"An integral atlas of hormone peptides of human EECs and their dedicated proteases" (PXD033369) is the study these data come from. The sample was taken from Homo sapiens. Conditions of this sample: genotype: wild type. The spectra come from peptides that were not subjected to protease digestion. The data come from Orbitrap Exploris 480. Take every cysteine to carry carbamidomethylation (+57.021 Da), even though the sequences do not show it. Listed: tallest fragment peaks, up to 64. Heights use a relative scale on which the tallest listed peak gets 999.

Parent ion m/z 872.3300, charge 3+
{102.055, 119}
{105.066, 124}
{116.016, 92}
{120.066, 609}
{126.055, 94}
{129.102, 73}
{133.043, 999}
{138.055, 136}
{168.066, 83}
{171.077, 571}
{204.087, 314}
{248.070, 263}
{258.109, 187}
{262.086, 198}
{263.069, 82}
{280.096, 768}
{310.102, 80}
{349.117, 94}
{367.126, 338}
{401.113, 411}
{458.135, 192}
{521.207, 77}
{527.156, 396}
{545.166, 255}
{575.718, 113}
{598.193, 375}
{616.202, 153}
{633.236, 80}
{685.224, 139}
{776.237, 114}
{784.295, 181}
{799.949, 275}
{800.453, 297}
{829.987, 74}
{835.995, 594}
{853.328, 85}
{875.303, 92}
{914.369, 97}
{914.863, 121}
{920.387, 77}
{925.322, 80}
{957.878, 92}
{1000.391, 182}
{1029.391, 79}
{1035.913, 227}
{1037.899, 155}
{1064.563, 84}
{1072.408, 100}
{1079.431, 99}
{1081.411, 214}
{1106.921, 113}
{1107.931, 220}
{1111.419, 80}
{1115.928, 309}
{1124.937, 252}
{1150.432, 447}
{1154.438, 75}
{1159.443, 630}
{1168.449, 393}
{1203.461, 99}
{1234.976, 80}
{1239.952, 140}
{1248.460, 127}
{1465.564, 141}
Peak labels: y1+ 120.066, y2+ 280.096, y3+ 367.126, y8+ 925.322, y10+ 1150.432, y10++ 575.718, y16++ 920.387, y17++ 1000.391, y18++ 1035.913, y19++ 1079.431, y20++ 1107.931, b3+ 401.113, b4+ 458.135, b5+ 545.166, b6+ 616.202, b7+ 776.237, b8+ 875.303, b13+ 1465.564, b16++ 914.369, b17++ 957.878, b18++ 1037.899, b19++ 1081.411, b20++ 1124.937, b21++ 1168.449, b22++ 1248.460, y1-H2O+ 102.055, y2-H2O+ 262.086, y3-H2O+ 349.117, b5-H2O+ 527.156, b6-H2O+ 598.193, b18-NH3++ 1029.391, b19-H2O++ 1072.408, b20-H2O++ 1115.928, b21-H2O++ 1159.443, b22-NH3++ 1239.952, internal CS 248.070, immonium C(cam) 133.043, b16++ M+1 914.863
Putative IDs:
1. [-17.0265]-QECGSACVKTCSNPQHSCSSSCT (prob. 0.99)
PTMs: cyclisation to pyroglutamate on the N-terminus | Monoisotopic mass: 2613.9611 Da | Precursor mass error: +2.7 ppm | Intensity explained: 70% | Bond coverage: 15 of 22 | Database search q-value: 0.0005 | Source protein: Mucin-6 (MUC6, Q6W4X9) | Location: 309-331